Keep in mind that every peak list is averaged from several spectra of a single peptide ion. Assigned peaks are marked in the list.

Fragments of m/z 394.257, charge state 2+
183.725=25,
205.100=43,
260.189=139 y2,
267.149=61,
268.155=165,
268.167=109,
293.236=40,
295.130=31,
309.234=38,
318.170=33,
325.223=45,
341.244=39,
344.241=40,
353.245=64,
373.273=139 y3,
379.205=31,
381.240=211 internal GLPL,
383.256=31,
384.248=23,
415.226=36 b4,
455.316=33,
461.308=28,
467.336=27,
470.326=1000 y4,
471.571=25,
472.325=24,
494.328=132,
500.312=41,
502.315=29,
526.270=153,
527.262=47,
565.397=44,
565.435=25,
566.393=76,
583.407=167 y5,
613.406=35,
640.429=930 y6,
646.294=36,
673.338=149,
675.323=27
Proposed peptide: FGLPLLK (prob. 0.99)
Modified residues: none
Formula: C40H66N8O8
Theoretical neutral mass: 786.5004 Da
Explained intensity: 60%

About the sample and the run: The sample analysed here came from Zea mays. Peptides were fragmented with CID.